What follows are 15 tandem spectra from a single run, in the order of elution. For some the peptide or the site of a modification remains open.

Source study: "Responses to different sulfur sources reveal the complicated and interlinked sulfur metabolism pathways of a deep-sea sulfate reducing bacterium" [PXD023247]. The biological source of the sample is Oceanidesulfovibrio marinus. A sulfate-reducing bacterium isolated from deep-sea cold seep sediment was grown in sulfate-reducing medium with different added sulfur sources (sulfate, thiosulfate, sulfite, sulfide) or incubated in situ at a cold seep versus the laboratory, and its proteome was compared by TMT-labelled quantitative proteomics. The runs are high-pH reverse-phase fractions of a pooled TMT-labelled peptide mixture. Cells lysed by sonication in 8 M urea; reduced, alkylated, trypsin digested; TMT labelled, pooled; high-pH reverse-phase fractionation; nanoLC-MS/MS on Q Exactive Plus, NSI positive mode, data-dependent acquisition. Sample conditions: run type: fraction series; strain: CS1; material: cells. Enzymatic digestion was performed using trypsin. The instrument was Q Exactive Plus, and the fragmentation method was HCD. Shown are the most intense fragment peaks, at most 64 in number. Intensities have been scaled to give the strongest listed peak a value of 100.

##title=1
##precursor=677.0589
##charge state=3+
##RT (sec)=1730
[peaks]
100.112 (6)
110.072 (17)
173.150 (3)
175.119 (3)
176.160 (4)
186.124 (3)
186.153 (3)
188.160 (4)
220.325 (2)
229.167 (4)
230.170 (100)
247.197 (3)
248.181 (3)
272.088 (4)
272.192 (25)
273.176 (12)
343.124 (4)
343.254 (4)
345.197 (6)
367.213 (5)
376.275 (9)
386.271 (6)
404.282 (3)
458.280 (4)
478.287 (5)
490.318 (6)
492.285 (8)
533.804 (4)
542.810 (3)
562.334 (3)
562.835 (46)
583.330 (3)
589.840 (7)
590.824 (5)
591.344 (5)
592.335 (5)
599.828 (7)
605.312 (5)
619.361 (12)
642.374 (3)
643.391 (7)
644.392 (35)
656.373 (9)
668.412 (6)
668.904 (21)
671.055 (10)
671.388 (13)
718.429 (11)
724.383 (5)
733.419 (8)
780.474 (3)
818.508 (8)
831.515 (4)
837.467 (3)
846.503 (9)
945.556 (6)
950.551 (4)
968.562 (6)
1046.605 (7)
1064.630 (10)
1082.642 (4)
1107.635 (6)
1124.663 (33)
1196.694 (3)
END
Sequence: (tmt)-VLGD(-h2o)HLHTNLVENK(tmt)
Confidence: fairly confident
Molecular formula: C85[13C]8H151N23[15N]2O25; Calculated mass: 2028.1522 Da; Backbone bonds with an ion: 9 of 13; Protein's organism: Oceanidesulfovibrio marinus
Matched peaks:
230.170 → cleaved tag
110.072 → immonium H
671.388 → precursor-NH3 3+
619.361 → y3
718.429 → y4
671.055 → precursor-H2O 3+
846.503 → b6
376.275 → y1
656.373 → b10 2+
492.285 → b7 2+
733.419 → b5
818.508 → a6
599.828 → b9 2+
1046.605 → y7
945.556 → y6
490.318 → y2
367.213 → b5 2+
590.824 → b9-H2O 2+
592.335 → y8 2+
533.804 → b8-H2O 2+
831.515 → y5
583.330 → y8-H2O 2+
542.810 → b8 2+

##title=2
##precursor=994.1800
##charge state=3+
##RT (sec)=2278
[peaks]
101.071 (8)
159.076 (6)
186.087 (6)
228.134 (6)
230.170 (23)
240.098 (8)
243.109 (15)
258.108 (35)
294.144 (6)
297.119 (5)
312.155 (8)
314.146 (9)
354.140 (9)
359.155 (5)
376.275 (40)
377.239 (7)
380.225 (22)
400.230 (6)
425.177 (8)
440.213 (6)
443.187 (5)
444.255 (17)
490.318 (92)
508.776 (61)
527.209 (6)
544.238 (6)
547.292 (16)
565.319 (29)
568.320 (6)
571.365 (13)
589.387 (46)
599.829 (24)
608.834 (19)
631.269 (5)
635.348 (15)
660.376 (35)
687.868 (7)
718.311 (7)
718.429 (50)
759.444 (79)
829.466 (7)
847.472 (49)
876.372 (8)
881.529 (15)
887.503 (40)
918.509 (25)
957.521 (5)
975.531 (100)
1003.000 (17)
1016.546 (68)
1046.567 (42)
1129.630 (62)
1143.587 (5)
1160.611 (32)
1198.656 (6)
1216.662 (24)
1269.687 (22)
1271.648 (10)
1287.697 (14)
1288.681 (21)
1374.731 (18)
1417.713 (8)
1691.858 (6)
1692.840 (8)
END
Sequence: (tmt)-TSELVQEISASSTEQNAGAEEVNK(tmt) isolated at M+1
Confidence: confident
Molecular formula: C118[13C]8H209N31[15N]2O49; Calculated mass: 2978.5086 Da; Backbone bonds with an ion: 20 of 23
Matched peaks:
975.531 → y7
490.318 → y2
759.444 → b5
1016.546 → b7
1129.630 → b8
718.429 → y4
847.472 → y5
589.387 → y3
1046.567 → y8
376.275 → y1
887.503 → b6
258.108 → int QE
660.376 → b4
1160.611 → y9
918.509 → y6
1216.662 → b9
230.170 → cleaved tag
1269.687 → b10-H2O
1374.731 → b11
547.292 → b3
243.109 → int QN
1287.697 → b10
1271.648 → y10-NH3
314.146 → int QNA
1417.713 → y11
240.098 → int QE-H2O
101.071 → immonium Q
829.466 → y5-H2O
228.134 → int VQ
159.076 → int SA
1198.656 → b9-H2O
186.087 → int NA
1691.858 → b14
957.521 → y7-H2O
359.155 → int TEQ
443.187 → int EQNA
1143.587 → y9-NH3

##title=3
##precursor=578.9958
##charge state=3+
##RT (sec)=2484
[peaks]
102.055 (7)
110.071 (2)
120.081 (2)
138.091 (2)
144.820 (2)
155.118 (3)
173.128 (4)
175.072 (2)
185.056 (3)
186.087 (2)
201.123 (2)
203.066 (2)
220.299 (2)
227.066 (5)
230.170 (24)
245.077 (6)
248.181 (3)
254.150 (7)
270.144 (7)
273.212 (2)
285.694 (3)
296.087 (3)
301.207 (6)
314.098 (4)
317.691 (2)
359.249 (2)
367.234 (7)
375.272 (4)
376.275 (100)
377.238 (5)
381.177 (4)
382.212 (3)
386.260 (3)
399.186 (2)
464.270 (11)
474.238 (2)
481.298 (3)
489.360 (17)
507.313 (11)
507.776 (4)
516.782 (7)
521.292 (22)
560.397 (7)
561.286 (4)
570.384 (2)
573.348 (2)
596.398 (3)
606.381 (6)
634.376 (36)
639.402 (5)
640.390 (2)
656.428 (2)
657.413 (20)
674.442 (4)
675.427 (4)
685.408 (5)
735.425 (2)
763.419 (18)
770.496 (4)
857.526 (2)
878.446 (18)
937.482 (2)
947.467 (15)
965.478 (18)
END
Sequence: (tmt)-AYGLEDSIN(-nh3)AIK(tmt)
Confidence: leaning
Matched peaks:
376.275 → y1
634.376 → b4
230.170 → cleaved tag
521.292 → b3
657.413 → y4
965.478 → b7
878.446 → b6
763.419 → b5
489.360 → y2
947.467 → b7-H2O
464.270 → b2
102.055 → immonium E
560.397 → y3
245.077 → int ED
301.207 → b1
606.381 → a4
377.238 → y5-NH3 2+
639.402 → y4-H2O
227.066 → int ED-H2O
173.128 → int SI-CO
770.496 → y5
185.056 → int DS-H2O
735.425 → a5
359.249 → y1-NH3
203.066 → int DS
640.390 → y4-NH3
201.123 → int SI
857.526 → y6
175.072 → int DS-CO
273.212 → a1
937.482 → a7

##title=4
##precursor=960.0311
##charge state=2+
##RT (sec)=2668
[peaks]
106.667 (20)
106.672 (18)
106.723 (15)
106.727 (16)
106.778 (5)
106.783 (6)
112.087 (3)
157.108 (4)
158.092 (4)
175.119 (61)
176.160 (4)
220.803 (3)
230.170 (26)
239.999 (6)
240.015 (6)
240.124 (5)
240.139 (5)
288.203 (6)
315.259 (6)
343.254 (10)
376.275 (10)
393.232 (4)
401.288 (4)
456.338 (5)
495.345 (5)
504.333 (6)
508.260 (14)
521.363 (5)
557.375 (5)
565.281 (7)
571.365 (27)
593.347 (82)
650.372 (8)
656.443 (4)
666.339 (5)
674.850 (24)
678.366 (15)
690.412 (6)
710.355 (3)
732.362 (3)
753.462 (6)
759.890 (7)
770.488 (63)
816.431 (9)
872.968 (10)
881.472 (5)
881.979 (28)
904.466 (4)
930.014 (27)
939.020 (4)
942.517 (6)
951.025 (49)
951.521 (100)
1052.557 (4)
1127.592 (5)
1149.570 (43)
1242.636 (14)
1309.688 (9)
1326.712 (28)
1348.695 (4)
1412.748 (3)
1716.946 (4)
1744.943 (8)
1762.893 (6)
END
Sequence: (tmt)-ILDQGQAGDNVGVLLR, carrying a sodium ion in place of a proton (+21.982 Da) at an undetermined site
Confidence: fairly confident
Matched peaks:
951.521 → precursor-NH3 2+
593.347 → b3
770.488 → y7
175.119 → y1
951.025 → precursor-H2O 2+
1149.570 → b9
1326.712 → y13
230.170 → cleaved tag
343.254 → b1
1309.688 → y13-NH3
1744.943 → b15
315.259 → a1
288.203 → y2
753.462 → y7-NH3
456.338 → b2
557.375 → y5
401.288 → y3
158.092 → y1-NH3
656.443 → y6
157.108 → y1-H2O
1716.946 → a15
732.362 → y14 2+
112.087 → immonium R-NH3

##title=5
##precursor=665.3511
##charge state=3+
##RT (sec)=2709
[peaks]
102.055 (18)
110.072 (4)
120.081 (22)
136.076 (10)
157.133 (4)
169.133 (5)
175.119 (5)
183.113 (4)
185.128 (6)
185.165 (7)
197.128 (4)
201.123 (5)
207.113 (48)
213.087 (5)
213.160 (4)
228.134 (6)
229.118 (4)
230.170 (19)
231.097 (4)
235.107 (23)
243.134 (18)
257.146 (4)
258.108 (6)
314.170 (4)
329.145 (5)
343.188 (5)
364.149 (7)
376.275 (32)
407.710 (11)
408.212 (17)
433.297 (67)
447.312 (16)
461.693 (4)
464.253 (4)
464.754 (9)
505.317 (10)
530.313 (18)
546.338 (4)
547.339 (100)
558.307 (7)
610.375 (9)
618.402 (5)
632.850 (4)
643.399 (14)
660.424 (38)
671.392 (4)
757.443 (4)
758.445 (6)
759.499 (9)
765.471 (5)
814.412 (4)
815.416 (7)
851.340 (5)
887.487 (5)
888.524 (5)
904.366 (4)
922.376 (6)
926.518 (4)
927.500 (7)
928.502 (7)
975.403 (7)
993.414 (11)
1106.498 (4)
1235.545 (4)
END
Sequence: SFETEQEAALEVLNGK(tmt)
Confidence: confident
Molecular formula: C84[13C]4H141N20[15N]O31; Calculated mass: 1993.0207 Da; Backbone bonds with an ion: 11 of 15; Protein's organism: Oceanidesulfovibrio marinus
Matched peaks:
547.339 → y3
433.297 → y2
207.113 → a2
660.424 → y4
376.275 → y1
235.107 → b2
120.081 → immonium F
230.170 → cleaved tag
243.134 → int LE
530.313 → y3-NH3
102.055 → immonium E
643.399 → y4-NH3
993.414 → b9
975.403 → b9-H2O
185.165 → int VL-CO
364.149 → b3
258.108 → int EQ
185.128 → int AL
922.376 → b8
228.134 → int LN
329.145 → int QEA
201.123 → int EV-CO
213.087 → int ET-H2O
851.340 → b7
157.133 → int AL-CO
1106.498 → b10
314.170 → int ALE
213.160 → int VL
904.366 → b8-H2O
229.118 → int EV
231.097 → int ET
1235.545 → b11

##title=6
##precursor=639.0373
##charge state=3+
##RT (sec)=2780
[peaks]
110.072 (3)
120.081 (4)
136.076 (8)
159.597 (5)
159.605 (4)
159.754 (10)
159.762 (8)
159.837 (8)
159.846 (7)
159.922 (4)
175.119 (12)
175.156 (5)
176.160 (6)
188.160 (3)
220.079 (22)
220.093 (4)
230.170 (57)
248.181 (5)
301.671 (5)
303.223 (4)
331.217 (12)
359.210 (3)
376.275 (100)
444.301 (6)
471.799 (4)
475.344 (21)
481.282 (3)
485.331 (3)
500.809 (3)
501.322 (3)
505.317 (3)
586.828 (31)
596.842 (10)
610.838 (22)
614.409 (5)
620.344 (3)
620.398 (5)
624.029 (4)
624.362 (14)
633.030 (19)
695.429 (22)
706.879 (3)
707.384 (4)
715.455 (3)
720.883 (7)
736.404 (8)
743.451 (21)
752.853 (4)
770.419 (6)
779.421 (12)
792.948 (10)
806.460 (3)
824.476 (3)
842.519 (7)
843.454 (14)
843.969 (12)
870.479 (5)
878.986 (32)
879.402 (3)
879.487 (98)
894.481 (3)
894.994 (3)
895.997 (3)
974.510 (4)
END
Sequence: (tmt)-TIGLEVVGAEGYVK(tmt) with a sodium ion in place of a proton (+21.982 Da) (unlocalised)
Confidence: fairly confident
Matched peaks:
376.275 → y1
230.170 → cleaved tag
586.828 → y9 2+
695.429 → y4
743.451 → b5
475.344 → y2
633.030 → precursor-H2O 3+
331.217 → b1
792.948 → y13 2+
736.404 → y12 2+
136.076 → immonium Y
842.519 → b6
444.301 → b2
620.398 → y3-H2O
614.409 → b4
974.510 → y7
303.223 → a1
501.322 → b3
715.455 → a5

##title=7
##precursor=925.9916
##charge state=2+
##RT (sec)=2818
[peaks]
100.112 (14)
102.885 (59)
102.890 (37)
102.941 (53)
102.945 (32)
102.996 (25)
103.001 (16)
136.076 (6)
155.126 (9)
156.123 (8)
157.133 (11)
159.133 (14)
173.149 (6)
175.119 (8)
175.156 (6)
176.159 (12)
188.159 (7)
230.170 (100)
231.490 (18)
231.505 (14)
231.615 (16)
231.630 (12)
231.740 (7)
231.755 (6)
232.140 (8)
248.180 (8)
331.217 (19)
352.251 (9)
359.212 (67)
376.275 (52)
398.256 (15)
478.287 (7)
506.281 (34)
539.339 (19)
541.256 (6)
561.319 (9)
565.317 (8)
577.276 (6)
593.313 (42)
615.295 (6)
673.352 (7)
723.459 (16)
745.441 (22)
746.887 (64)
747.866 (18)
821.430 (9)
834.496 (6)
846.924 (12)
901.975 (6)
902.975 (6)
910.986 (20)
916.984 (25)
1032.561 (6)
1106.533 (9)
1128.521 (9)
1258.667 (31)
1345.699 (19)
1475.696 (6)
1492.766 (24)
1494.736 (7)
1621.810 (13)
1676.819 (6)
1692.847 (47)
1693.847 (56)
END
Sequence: (tmt)-EFSPGMVEAIYK(tmt) + a sodium ion in place of a proton (+21.982 Da) (site open)
Confidence: fairly confident
Protein's organism: Oceanidesulfovibrio marinus
Matched peaks:
230.170 → cleaved tag
359.212 → b1
746.887 → y11 2+
376.275 → y1
593.313 → b3
506.281 → b2
1258.667 → y9
916.984 → precursor-H2O 2+
1492.766 → y11
331.217 → a1
1345.699 → y10
539.339 → y2
723.459 → y4
1128.521 → b8
565.317 → a3
673.352 → y10 2+
478.287 → a2
1475.696 → b11
136.076 → immonium Y

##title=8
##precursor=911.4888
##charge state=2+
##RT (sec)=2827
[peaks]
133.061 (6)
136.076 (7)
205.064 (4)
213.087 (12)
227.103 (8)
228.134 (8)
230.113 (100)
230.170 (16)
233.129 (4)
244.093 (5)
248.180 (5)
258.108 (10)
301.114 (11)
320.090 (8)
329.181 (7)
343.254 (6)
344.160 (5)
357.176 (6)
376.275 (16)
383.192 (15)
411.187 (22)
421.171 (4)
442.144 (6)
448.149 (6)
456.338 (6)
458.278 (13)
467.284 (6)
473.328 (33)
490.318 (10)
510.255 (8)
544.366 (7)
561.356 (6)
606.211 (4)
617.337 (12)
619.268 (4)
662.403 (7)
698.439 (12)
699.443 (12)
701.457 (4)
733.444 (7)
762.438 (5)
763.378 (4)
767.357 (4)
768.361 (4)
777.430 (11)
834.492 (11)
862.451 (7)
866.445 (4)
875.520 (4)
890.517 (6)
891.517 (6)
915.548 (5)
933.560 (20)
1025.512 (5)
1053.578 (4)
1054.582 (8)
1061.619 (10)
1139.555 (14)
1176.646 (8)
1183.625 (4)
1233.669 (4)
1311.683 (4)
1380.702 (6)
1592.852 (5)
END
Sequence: (tmt)-IIGGYTVQDGM(ox)IVPN
Confidence: confident
Molecular formula: C78[13C]4H133N18[15N]O25S; Calculated mass: 1820.9545 Da; Backbone bonds with an ion: 12 of 14; Peptide ends: one end was not made by the enzyme
Matched peaks:
230.113 → y2
933.560 → b7
230.170 → cleaved tag
213.087 → y2-NH3
301.114 → int QDG
834.492 → b6
1061.619 → b8
320.090 → int DGM(ox)
228.134 → int IGG
1176.646 → b9
733.444 → b5
329.181 → y3
136.076 → immonium Y
1380.702 → b11
456.338 → b2
133.061 → y1
343.254 → b1
448.149 → int QDGM(ox)
1592.852 → b13
915.548 → b7-H2O
1233.669 → b10

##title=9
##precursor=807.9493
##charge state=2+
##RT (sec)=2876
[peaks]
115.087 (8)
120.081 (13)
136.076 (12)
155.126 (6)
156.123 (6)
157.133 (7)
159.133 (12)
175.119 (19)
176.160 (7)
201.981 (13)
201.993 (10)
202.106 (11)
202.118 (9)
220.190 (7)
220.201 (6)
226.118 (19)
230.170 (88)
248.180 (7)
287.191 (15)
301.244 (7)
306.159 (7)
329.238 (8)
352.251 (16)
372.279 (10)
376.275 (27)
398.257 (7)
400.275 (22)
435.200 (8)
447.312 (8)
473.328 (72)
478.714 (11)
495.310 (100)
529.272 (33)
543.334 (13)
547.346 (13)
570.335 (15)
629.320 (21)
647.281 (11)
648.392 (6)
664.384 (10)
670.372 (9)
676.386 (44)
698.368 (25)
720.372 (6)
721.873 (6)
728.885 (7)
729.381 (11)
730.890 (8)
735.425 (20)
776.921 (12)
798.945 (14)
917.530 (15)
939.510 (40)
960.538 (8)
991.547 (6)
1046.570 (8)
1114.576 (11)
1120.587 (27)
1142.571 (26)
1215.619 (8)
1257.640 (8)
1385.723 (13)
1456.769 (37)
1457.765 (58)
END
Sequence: (tmt)-GLFEPFAEPK(tmt) with a sodium ion in place of a proton (+21.982 Da) (unlocalised)
Confidence: fairly confident
Protein's organism: Oceanidesulfovibrio marinus
Matched peaks:
230.170 → cleaved tag
473.328 → y2
676.386 → b4
939.510 → y6
376.275 → y1
1142.571 → b8
400.275 → b2
287.191 → b1
798.945 → precursor-H2O 2+
547.346 → b3
120.081 → immonium F
1114.576 → a8
372.279 → a2
1215.619 → y8
991.547 → b7
648.392 → a4

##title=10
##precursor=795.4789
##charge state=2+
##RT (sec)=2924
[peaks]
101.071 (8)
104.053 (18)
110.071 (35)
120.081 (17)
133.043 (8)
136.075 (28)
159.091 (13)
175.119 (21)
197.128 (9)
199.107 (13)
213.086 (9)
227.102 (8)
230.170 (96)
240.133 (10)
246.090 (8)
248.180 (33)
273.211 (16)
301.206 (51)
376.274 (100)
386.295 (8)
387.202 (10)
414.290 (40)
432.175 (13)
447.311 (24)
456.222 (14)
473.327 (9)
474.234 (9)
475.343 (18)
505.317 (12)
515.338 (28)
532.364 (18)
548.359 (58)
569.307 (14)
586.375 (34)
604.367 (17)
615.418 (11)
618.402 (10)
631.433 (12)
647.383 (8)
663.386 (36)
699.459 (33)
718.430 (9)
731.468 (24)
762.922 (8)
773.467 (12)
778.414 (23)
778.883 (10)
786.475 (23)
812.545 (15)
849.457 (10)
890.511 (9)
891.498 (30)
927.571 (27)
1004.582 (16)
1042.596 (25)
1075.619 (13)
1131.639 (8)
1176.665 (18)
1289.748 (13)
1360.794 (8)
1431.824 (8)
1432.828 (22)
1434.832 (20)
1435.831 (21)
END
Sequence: (tmt)-ALTALLDDTAK(tmt)
Confidence: confident
Molecular formula: C65[13C]8H126N14[15N]2O22; Calculated mass: 1588.9442 Da; Backbone bonds with an ion: 10 of 10; Protein's organism: Oceanidesulfovibrio marinus; Peptide ends: one end was not made by the enzyme
Matched peaks:
376.274 → y1
230.170 → cleaved tag
548.359 → y3
301.206 → b1
414.290 → b2
663.386 → y4
586.375 → b4
699.459 → b5
891.498 → y6
515.338 → b3
927.571 → b7
1042.596 → b8
447.311 → y2
786.475 → precursor-H2O 2+
778.414 → y5
1176.665 → y9
1004.582 → y7
273.211 → a1
812.545 → b6
1075.619 → y8
1289.748 → y10
386.295 → a2

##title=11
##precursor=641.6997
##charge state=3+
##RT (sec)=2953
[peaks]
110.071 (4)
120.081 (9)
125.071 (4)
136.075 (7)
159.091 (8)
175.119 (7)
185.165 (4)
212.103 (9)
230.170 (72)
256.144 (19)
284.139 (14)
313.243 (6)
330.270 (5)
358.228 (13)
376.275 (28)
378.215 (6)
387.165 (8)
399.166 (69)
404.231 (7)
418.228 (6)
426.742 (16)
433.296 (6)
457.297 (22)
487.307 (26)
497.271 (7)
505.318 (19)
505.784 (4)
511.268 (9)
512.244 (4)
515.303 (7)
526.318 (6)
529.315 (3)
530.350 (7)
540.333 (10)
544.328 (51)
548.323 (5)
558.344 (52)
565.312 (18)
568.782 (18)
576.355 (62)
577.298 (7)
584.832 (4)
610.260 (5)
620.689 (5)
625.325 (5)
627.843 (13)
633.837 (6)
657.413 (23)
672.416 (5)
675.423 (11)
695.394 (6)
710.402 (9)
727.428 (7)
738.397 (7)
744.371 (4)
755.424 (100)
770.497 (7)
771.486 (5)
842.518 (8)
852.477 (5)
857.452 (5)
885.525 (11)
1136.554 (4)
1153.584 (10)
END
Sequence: none found

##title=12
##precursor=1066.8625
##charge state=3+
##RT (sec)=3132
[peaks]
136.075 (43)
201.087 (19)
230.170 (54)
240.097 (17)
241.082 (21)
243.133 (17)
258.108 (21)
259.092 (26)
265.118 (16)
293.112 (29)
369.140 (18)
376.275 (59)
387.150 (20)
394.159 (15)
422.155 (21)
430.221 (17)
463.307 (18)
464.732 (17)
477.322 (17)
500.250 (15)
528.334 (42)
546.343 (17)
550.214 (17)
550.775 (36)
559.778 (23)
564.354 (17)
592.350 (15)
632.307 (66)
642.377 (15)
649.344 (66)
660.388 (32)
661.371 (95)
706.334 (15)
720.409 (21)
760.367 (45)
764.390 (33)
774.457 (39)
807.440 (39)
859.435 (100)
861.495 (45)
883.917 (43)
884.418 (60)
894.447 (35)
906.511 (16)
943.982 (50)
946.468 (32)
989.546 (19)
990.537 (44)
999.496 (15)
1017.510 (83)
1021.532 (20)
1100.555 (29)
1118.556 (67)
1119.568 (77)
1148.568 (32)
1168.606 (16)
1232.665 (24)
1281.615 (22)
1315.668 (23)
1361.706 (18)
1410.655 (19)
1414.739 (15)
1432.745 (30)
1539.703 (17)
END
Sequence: (tmt)-DASEQVSATYEEQVAELEESLN(-nh3)STK(tmt)
Confidence: leaning
Matched peaks:
859.435 → b6
661.371 → y4
1017.510 → b8
1119.568 → y8
1118.556 → b9
632.307 → b4
376.275 → y1
230.170 → cleaved tag
760.367 → b5
861.495 → y6
990.537 → y7
136.075 → immonium Y
774.457 → y5
946.468 → b7
1432.745 → y11
1100.555 → b9-H2O
293.112 → int YE
259.092 → int EE
1232.665 → y9
1281.615 → b10
258.108 → int EQ
241.082 → int EE-H2O
422.155 → int YEE
387.150 → int EEQ
1410.655 → b11
201.087 → int AE
369.140 → int EEQ-H2O
1361.706 → y10
240.097 → int EQ-H2O
1539.703 → b12
477.322 → y2
546.343 → y3-H2O
564.354 → y3
243.133 → int EL
550.214 → int YEEQ
265.118 → int TY
999.496 → b8-H2O
1414.739 → y11-H2O
394.159 → int TYE

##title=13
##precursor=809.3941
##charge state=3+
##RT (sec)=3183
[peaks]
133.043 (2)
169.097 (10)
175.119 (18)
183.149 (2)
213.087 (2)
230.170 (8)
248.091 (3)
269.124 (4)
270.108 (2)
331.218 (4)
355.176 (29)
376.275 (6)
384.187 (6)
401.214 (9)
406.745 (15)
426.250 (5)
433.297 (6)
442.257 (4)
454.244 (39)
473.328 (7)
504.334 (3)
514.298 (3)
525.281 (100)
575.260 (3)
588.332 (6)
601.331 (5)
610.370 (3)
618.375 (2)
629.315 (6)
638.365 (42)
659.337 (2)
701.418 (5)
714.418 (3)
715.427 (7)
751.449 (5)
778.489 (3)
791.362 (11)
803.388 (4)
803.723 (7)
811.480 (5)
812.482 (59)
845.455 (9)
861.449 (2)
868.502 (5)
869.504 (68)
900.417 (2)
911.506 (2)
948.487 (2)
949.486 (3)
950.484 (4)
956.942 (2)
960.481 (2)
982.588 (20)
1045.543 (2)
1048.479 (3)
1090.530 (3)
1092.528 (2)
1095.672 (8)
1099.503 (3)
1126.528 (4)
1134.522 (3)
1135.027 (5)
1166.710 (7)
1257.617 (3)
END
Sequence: (tmt)-TWAIC(cam)SPGNVEDMLSLPER plus a sodium ion in place of a proton (+21.982 Da), site not determined
Confidence: tentative
Matched peaks:
175.119 → y1
401.214 → y3
845.455 → y7
230.170 → cleaved tag
803.723 → precursor-NH3 3+
588.332 → b3
384.187 → y3-NH3
701.418 → b4
601.331 → y5
803.388 → precursor-H2O 3+
331.218 → b1
714.418 → y6
514.298 → y4
1048.479 → y18 2+
948.487 → b6
960.481 → y8
133.043 → immonium C(cam)
861.449 → b5

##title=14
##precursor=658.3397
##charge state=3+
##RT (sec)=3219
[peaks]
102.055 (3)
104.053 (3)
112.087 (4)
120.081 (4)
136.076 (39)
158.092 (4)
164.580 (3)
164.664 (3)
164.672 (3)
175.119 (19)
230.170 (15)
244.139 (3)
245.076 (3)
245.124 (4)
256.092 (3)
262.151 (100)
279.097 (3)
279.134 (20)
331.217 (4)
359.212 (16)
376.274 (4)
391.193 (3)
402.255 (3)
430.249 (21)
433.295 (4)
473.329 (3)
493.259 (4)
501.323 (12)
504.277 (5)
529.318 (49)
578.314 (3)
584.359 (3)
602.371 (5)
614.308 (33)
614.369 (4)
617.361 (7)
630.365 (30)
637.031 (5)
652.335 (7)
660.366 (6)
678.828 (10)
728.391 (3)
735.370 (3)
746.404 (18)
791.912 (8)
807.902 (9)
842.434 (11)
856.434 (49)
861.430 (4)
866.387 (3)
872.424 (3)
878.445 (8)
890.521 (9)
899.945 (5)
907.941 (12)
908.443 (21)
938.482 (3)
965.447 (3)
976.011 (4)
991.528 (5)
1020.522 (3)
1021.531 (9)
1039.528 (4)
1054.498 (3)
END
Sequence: (tmt)-EAVEYGLVDEILESR with a sodium ion in place of a proton (+21.982 Da) (unlocalised)
Confidence: fairly confident
Protein's organism: Oceanidesulfovibrio marinus
Matched peaks:
262.151 → y2
529.318 → b3
136.076 → immonium Y
430.249 → b2
175.119 → y1
746.404 → y6
359.212 → b1
230.170 → cleaved tag
501.323 → a3
807.902 → y14 2+
878.445 → b6
617.361 → y5
652.335 → precursor-H2O 3+
504.277 → y4
991.528 → b7
331.217 → a1
245.124 → y2-NH3
112.087 → immonium R-NH3
158.092 → y1-NH3
402.255 → a2
866.387 → y7-NH3
391.193 → y3
102.055 → immonium E
728.391 → y6-H2O
965.447 → y8-NH3
244.139 → y2-H2O

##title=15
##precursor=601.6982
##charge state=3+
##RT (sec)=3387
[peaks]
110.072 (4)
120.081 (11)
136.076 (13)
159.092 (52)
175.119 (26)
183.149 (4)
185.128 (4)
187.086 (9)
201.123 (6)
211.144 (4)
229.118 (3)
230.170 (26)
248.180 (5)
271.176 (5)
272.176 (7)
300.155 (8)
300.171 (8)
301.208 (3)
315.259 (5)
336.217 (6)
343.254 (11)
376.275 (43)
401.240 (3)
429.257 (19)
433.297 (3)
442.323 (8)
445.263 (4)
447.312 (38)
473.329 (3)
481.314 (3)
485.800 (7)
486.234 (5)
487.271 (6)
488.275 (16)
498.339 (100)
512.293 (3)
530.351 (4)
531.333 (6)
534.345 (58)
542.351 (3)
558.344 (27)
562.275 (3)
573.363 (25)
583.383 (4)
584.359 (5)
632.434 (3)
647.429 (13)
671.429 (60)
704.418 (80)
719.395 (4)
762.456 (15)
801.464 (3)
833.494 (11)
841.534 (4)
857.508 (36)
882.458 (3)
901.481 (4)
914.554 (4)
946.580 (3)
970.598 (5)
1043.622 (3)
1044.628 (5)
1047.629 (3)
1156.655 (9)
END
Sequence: (tmt)-TNIIWLADLSAK(tmt)
Confidence: confident
Molecular formula: C78[13C]8H141N17[15N]2O22; Calculated mass: 1802.0708 Da; Backbone bonds with an ion: 10 of 11; Protein's organism: Oceanidesulfovibrio marinus; Peptide ends: one end was not made by the enzyme
Matched peaks:
671.429 → b4
534.345 → y3
159.092 → immonium W
376.275 → y1
447.312 → y2
857.508 → b5
558.344 → b3
230.170 → cleaved tag
762.456 → y5
647.429 → y4
833.494 → y6
1156.655 → b8
300.155 → int LAD
300.171 → int IW
272.176 → int IW-CO
201.123 → int LS
970.598 → b6
486.234 → int WLAD
445.263 → b2
530.351 → a3
185.128 → int LA
229.118 → int DL
946.580 → y7